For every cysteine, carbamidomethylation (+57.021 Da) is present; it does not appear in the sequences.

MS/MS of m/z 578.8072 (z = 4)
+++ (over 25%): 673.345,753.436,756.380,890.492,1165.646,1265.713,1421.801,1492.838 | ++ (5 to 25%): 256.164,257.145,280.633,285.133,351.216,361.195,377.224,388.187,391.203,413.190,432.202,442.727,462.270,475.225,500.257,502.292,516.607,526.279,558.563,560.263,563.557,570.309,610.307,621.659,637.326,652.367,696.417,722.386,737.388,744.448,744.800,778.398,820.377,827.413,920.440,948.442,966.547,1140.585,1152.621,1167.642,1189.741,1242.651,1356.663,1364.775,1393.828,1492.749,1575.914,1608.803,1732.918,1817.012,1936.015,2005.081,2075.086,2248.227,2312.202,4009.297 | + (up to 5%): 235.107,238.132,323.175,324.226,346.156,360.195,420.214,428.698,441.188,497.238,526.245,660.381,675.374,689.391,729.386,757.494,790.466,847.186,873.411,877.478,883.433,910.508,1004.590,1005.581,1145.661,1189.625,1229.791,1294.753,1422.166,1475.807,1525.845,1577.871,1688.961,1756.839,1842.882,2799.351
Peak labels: internal GVV = 256.164 | b4(2+) = 280.633 | internal FH = 285.133 | y7(2+) = 377.224 | internal FHQ = 413.190 | b3 = 432.202 | y9(2+) = 502.292 | internal HQLM(+15.99) = 526.245 | internal FHQL = 526.279 | b4 = 560.263 | b5 = 673.345 | y6 = 696.417 | y19(3+) = 722.386 | y7 = 753.436 | b6-CH4SO = 756.380 | b6 = 820.377 | b7-H2O = 873.411 | y8 = 890.492 | a8 = 920.440 | b8 = 948.442 | y11 = 1265.713 | y12 = 1364.775 | y13 = 1421.801 | y14-NH3 = 1475.807 | y14 = 1492.838 | y16-CH4SO = 1688.961 | y17-CH4SO = 1817.012 | parent = 2312.202
Hits:
  FFHQLM(+15.99)AGVVYLHGIGITHR: 0.99
PTMs: oxidation on M6
Molecular formula: C108H162N30O25S
Theoretical neutral mass: 2311.2048 Da
Matched intensity: 56%
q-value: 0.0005
Protein match: Serine/threonine-protein kinase Chk1 (Chek1, O35280)
Location: 110-129
Order not shown by the fragments: F2-H3, V10-Y11, I15-R20

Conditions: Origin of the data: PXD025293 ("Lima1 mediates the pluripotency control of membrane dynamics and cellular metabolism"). Sample source (organism): Mus musculus. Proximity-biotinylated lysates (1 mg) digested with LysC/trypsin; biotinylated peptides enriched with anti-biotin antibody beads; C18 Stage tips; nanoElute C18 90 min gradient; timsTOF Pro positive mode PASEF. Peptides were generated by digestion with trypsin. The instrument in this experiment was timsTOF Pro. Fragment m/z values are singly charged equivalents where a charge could be assigned, and as recorded otherwise.